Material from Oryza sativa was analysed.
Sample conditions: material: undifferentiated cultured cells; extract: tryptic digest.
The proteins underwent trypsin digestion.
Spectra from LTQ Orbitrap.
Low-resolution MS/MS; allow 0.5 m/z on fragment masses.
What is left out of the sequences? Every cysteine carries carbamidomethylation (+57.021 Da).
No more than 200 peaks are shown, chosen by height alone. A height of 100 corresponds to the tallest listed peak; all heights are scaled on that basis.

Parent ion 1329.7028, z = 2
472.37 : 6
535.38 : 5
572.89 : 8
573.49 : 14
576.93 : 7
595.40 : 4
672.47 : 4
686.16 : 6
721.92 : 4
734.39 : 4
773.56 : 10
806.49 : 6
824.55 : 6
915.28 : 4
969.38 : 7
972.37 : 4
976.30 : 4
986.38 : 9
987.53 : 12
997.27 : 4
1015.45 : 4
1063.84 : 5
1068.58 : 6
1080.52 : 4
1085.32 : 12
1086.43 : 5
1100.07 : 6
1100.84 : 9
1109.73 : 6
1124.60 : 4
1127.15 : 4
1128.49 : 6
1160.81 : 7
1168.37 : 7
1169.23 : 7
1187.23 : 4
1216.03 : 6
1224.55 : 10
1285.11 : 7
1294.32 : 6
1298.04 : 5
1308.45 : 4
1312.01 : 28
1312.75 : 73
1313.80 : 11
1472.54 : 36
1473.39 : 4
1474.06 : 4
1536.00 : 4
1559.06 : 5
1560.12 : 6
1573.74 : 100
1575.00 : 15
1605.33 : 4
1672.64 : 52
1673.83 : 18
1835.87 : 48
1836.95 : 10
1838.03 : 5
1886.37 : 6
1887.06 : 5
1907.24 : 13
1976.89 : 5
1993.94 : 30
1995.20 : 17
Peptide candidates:
1. APGNLVISAYVTCPDITLTVTPDLK: 0.99
PTMs: only the fixed ones | Molecular formula: C119H196N28O38S | Calculated mass: 2657.3986 Da | Matched intensity: 67% | Backbone bonds with an ion: 14 of 24 | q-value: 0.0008 | Neutral mass: 2657.391 Da
Peak identities:
472.37 y4
573.49 y5 +T
672.47 y6 +V
773.56 y7 +T
987.53 y9 +TL
1100.84 y10 +I
1312.75 y12 +PD
1472.54 y13 +C
1573.74 y14 +T
1672.64 y15 +V
1835.87 y16 +Y
1907.24 y17 +A
1993.94 y18 +S
1294.32 y24(2+)
986.38 b10
1085.32 b11 +V
1976.89 y18-17
535.38 b6-17
734.39 b8-18
806.49 b9-17
1068.58 b11-17
1086.43 b11 13C
1313.80 y12 13C
1473.39 y13 13C
1673.83 y15 13C
1836.95 y16 13C